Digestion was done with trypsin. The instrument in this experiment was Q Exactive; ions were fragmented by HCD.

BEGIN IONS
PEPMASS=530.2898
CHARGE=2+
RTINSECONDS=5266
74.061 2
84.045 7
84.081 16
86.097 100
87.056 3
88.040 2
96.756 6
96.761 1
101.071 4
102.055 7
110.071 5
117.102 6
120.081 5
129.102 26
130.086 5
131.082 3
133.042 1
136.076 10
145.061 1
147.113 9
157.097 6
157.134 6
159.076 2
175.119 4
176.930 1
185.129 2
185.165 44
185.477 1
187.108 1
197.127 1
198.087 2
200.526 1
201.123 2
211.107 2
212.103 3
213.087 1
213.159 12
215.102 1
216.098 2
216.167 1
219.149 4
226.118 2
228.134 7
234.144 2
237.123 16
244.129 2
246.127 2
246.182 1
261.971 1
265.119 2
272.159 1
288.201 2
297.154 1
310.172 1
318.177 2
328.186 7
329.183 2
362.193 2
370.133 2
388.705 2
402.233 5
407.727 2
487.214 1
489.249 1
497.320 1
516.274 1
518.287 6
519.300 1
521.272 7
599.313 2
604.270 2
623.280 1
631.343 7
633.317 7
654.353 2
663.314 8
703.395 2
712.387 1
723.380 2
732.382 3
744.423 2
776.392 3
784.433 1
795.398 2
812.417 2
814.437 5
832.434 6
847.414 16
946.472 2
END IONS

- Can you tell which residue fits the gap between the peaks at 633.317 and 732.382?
  They sit 99.065 apart, and that matches valine (V) (residue mass 99.068).

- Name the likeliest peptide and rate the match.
  IVDVDGTNVK [99%]

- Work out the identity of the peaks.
  147.113 = y1, 246.182 = y2, 518.287 = y5, 633.317 = y6, 732.382 = y7, 847.414 = y8, 946.472 = y9, 213.159 = b2, 328.186 = b3, 599.313 = b6, 129.102 = y1-18, 130.086 = y1-17, 310.172 = b3-18, 185.165 = a2, 521.272 = p-18(2+), 131.082 = internal-GT-28, 159.076 = internal-GT, 187.108 = internal-VD-28, 198.087 = internal-TN-18, 215.102 = internal-VD, 216.098 = internal-TN, 74.061 = immonium T, 84.081 = immonium K-17, 86.097 = immonium L/I, 87.056 = immonium N, 88.040 = immonium D
Further peaks fit a co-eluting peptide: RPISAESAIM(+15.99)NPASK, 3+, precursor 529.94. Ions: 234.144 = y2, 402.233 = y4, 516.274 = y5, 654.353 = b6, 663.314 = y6, 776.392 = y7